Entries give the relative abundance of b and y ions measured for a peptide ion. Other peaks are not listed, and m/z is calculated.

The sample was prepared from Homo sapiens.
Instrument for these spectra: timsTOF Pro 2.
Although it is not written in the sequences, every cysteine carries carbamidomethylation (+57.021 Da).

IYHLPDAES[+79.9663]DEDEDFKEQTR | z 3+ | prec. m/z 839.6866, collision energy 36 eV
#1 x=175.119 y=0.367 y1
#2 x=276.167 y=0.147 y2
#3 x=277.155 y=0.188 b2
#4 x=370.192 y=0.225 b6(2+)
#5 x=404.225 y=0.235 y3
#6 x=404.719 y=0.215 y6(2+)
#7 x=414.214 y=1.000 b3
#8 x=462.233 y=0.174 y7(2+)
#9 x=526.754 y=0.071 y8(2+)
#10 x=527.298 y=0.156 b4
#11 x=533.268 y=0.526 y4
#12 x=584.267 y=0.205 y9(2+)
#13 x=624.350 y=0.135 b5
#14 x=648.789 y=0.176 y10(2+)
#15 x=661.363 y=0.584 y5
#16 x=706.302 y=0.027 y11(2+)
#17 x=739.377 y=0.149 b6
#18 x=808.431 y=0.667 y6
#19 x=810.414 y=0.076 b7
#20 x=889.841 y=0.188 y14(2+)
#21 x=923.458 y=0.193 y7
#22 x=939.457 y=0.205 b8
#23 x=947.355 y=0.125 y15(2+)
#24 x=1052.501 y=0.135 y8
#25 x=1167.528 y=0.186 y9
#26 x=1296.570 y=0.127 y10
#27 x=1411.597 y=0.081 y11
#28 x=1709.621 y=0.046 b14
#29 x=1778.675 y=0.137 y14

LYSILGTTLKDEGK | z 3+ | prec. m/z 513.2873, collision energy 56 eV
#1 x=204.134 y=0.407 y2
#2 x=277.155 y=0.390 b2
#3 x=333.177 y=1.000 y3
#4 x=448.204 y=0.866 y4
#5 x=576.299 y=0.407 y5
#6 x=689.383 y=0.413 y6
#7 x=790.430 y=0.267 y7
#8 x=891.478 y=0.360 y8
#9 x=948.500 y=0.337 y9
#10 x=1061.584 y=0.250 y10

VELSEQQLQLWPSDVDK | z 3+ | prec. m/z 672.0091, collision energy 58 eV
#1 x=262.140 y=1.000 y2
#2 x=342.202 y=0.467 b3
#3 x=361.208 y=0.622 y3
#4 x=476.235 y=0.533 y4
#5 x=563.267 y=0.645 y5
#6 x=660.320 y=0.478 y6
#7 x=793.396 y=0.855 y13(2+)
#8 x=814.394 y=0.289 b7
#9 x=836.912 y=0.822 y14(2+)
#10 x=846.399 y=0.656 y7

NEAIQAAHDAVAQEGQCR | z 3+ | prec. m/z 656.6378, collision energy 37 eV
#1 x=175.119 y=0.867 y1
#2 x=244.093 y=0.880 b2
#3 x=335.150 y=0.827 y2
#4 x=463.208 y=0.933 y3
#5 x=777.331 y=1.000 y6
#6 x=848.368 y=0.293 y7
#7 x=947.436 y=0.640 y8
#8 x=1018.473 y=0.626 y9
#9 x=1133.500 y=0.760 y10

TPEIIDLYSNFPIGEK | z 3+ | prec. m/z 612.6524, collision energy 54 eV
#1 x=199.108 y=0.697 b2
#2 x=276.155 y=0.454 y2
#3 x=328.150 y=0.342 b3
#4 x=333.177 y=1.000 y3
#5 x=441.234 y=0.619 b4
#6 x=446.261 y=0.375 y4
#7 x=543.314 y=0.645 y5
#8 x=554.318 y=0.388 b5
#9 x=669.345 y=0.697 b6
#10 x=690.382 y=0.342 y6
#11 x=782.429 y=0.434 b7
#12 x=804.425 y=0.474 y7
#13 x=891.457 y=0.145 y8
#14 x=1054.520 y=0.290 y9

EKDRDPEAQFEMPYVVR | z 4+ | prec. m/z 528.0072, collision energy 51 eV
#1 x=175.119 y=0.530 y1
#2 x=274.187 y=0.265 y2
#3 x=317.190 y=0.395 y5(2+)
#4 x=373.172 y=0.440 b3
#5 x=373.256 y=0.300 y3
#6 x=529.273 y=0.270 b4
#7 x=535.249 y=0.485 b9(2+)
#8 x=536.319 y=1.000 y4
#9 x=608.783 y=0.045 b10(2+)
#10 x=620.313 y=0.060 y10(2+)
#11 x=633.372 y=0.560 y5
#12 x=644.300 y=0.320 b5
#13 x=673.305 y=0.310 b11(2+)
#14 x=741.353 y=0.310 b6
#15 x=764.412 y=0.115 y6
#16 x=870.395 y=0.290 b7
#17 x=893.455 y=0.235 y7
#18 x=941.432 y=0.210 b8
#19 x=1069.491 y=0.495 b9
#20 x=1216.559 y=0.160 b10
#21 x=1345.602 y=0.135 b11

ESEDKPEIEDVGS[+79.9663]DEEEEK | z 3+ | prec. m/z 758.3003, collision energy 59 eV
#1 x=217.082 y=0.176 b2
#2 x=276.155 y=0.787 y2
#3 x=346.124 y=0.057 b3
#4 x=405.198 y=1.000 y3
#5 x=408.175 y=0.188 b7(2+)
#6 x=461.151 y=0.344 b4
#7 x=529.238 y=0.196 b9(2+)
#8 x=534.241 y=0.633 y4
#9 x=551.203 y=0.224 y9(2+)
#10 x=586.751 y=0.173 b10(2+)
#11 x=589.246 y=0.409 b5
#12 x=608.716 y=0.259 y10(2+)
#13 x=663.283 y=0.312 y5
#14 x=686.299 y=0.207 b6
#15 x=778.310 y=0.358 y6
#16 x=815.342 y=0.202 b7
#17 x=842.827 y=0.165 y14(2+)
#18 x=870.330 y=0.028 b15(2+)
#19 x=928.426 y=0.435 b8
#20 x=945.308 y=0.304 y7
#21 x=964.388 y=0.162 y16(2+)
#22 x=1002.330 y=0.764 y8
#23 x=1028.910 y=0.153 y17(2+)
#24 x=1057.468 y=0.094 b9
#25 x=1072.426 y=0.134 y18(2+)
#26 x=1101.398 y=0.335 y9
#27 x=1172.495 y=0.378 b10
#28 x=1216.425 y=0.418 y10
#29 x=1271.564 y=0.159 b11
#30 x=1328.585 y=0.057 b12
#31 x=1345.468 y=0.179 y11
#32 x=1458.552 y=0.065 y12
#33 x=1684.647 y=0.031 y14

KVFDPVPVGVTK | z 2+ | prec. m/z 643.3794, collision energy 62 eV
#1 x=228.171 y=0.072 b2
#2 x=248.160 y=0.473 y2
#3 x=347.229 y=0.130 y3
#4 x=375.239 y=0.365 b3
#5 x=404.250 y=0.206 y4
#6 x=490.266 y=0.361 b4
#7 x=503.319 y=0.162 y5
#8 x=587.319 y=0.173 b5
#9 x=600.372 y=1.000 y6
#10 x=686.387 y=0.300 b6
#11 x=699.440 y=0.166 y7
#12 x=796.493 y=0.606 y8
#13 x=911.520 y=0.263 y9
#14 x=939.530 y=0.249 b9
#15 x=1058.588 y=0.152 y10
#16 x=1157.656 y=0.152 y11

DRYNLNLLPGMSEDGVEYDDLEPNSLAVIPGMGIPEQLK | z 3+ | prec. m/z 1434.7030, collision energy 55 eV
#1 x=147.113 y=0.831 y1
#2 x=614.351 y=0.779 y5
#3 x=1002.537 y=0.675 b8
#4 x=1003.553 y=0.130 y19(2+)
#5 x=1069.571 y=1.000 y10
#6 x=1182.655 y=0.779 y11
#7 x=1281.724 y=0.455 y12
#8 x=1342.678 y=0.636 y25(2+)
#9 x=1763.972 y=0.325 y17
#10 x=1774.843 y=0.377 b16

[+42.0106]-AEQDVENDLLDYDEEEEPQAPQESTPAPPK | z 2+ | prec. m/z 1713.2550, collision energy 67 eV
#1 x=114.055 y=0.988 b1
#2 x=486.183 y=0.634 b4
#3 x=509.308 y=0.768 y5
#4 x=585.251 y=1.000 b5
#5 x=610.356 y=0.720 y6
#6 x=697.388 y=0.866 y7
#7 x=714.294 y=0.110 b6
#8 x=826.430 y=0.549 y8
#9 x=943.364 y=0.439 b8
#10 x=1051.542 y=0.622 y10
#11 x=1122.579 y=0.256 y11
#12 x=1169.532 y=0.463 b10
#13 x=1347.690 y=0.646 y13
#14 x=1476.733 y=0.317 y14
#15 x=1605.776 y=0.524 y15
#16 x=1734.818 y=0.159 y16
#17 x=1978.888 y=0.463 y18

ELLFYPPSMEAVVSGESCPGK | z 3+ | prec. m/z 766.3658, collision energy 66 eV
#1 x=204.134 y=0.328 y2
#2 x=243.134 y=0.408 b2
#3 x=301.187 y=1.000 y3
#4 x=339.150 y=0.259 y6(2+)
#5 x=356.218 y=0.210 b3
#6 x=411.177 y=0.147 y8(2+)
#7 x=461.218 y=0.026 y4
#8 x=503.286 y=0.193 b4
#9 x=510.245 y=0.172 y10(2+)
#10 x=548.250 y=0.198 y5
#11 x=666.350 y=0.201 b5
#12 x=677.292 y=0.273 y6
#13 x=719.321 y=0.075 y14(2+)
#14 x=734.314 y=0.195 y7
#15 x=763.403 y=0.158 b6
#16 x=767.847 y=0.161 y15(2+)
#17 x=816.374 y=0.239 y16(2+)
#18 x=821.346 y=0.434 y8
#19 x=920.414 y=0.310 y9
#20 x=947.487 y=0.181 b8
#21 x=1019.483 y=0.207 y10
#22 x=1078.528 y=0.026 b9
#23 x=1090.520 y=0.152 y11
#24 x=1207.570 y=0.112 b10
#25 x=1219.562 y=0.032 y12
#26 x=1278.608 y=0.069 b11
#27 x=1350.603 y=0.115 y13
#28 x=1437.635 y=0.075 y14
#29 x=1534.688 y=0.239 y15

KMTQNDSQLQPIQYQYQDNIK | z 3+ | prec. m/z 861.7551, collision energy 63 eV
#1 x=260.197 y=0.477 y2
#2 x=374.240 y=0.721 y3
#3 x=603.292 y=1.000 b5
#4 x=617.325 y=0.407 y5
#5 x=718.319 y=0.453 b6
#6 x=780.389 y=0.360 y6
#7 x=805.351 y=0.582 b7
#8 x=908.447 y=0.442 y7
#9 x=933.409 y=0.105 b8
#10 x=1046.494 y=0.453 b9
#11 x=1071.510 y=0.442 y8
#12 x=1174.552 y=0.558 b10
#13 x=1199.569 y=0.546 y9
#14 x=1409.706 y=0.430 y11

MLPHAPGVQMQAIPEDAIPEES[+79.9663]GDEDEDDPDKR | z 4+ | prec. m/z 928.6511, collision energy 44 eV
#1 x=152.111 y=0.144 y2(2+)
#2 x=175.119 y=0.516 y1
#3 x=245.132 y=0.229 b2
#4 x=258.150 y=0.136 y4(2+)
#5 x=303.214 y=0.309 y2
#6 x=324.170 y=0.104 b6(2+)
#7 x=342.185 y=0.074 b3
#8 x=402.215 y=0.104 b8(2+)
#9 x=418.241 y=0.101 y3
#10 x=466.245 y=0.120 b9(2+)
#11 x=479.243 y=0.199 b4
#12 x=515.294 y=1.000 y4
#13 x=550.281 y=0.396 b5
#14 x=595.794 y=0.152 b11(2+)
#15 x=630.321 y=0.275 y5
#16 x=631.313 y=0.098 b12(2+)
#17 x=647.333 y=0.108 b6
#18 x=704.355 y=0.190 b7
#19 x=745.348 y=0.054 y6
#20 x=803.423 y=0.180 b8
#21 x=874.390 y=0.133 y7
#22 x=906.826 y=0.153 y15(2+)
#23 x=931.482 y=0.258 b9
#24 x=989.417 y=0.114 y8
#25 x=1062.522 y=0.092 b10
#26 x=1063.524 y=0.036 b20(2+)
#27 x=1118.460 y=0.144 y9
#28 x=1190.581 y=0.043 b11
#29 x=1233.487 y=0.062 y10
#30 x=1261.618 y=0.098 b12
#31 x=1290.508 y=0.060 y11
#32 x=1374.702 y=0.063 b13
#33 x=1457.506 y=0.093 y12
#34 x=1586.549 y=0.017 y13
#35 x=1685.706 y=0.052 y30(2+)
#36 x=1812.644 y=0.014 y15

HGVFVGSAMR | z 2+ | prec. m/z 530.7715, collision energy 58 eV
#1 x=175.119 y=0.644 y1
#2 x=195.088 y=1.000 b2
#3 x=294.156 y=0.457 b3
#4 x=306.159 y=0.488 y2
#5 x=377.197 y=0.830 y3
#6 x=441.224 y=0.364 b4
#7 x=464.229 y=0.465 y4
#8 x=521.250 y=0.535 y5
#9 x=620.318 y=0.644 y6
#10 x=684.346 y=0.380 b7
#11 x=767.387 y=0.520 y7
#12 x=866.455 y=0.798 y8
#13 x=886.424 y=0.426 b9
#14 x=923.477 y=0.984 y9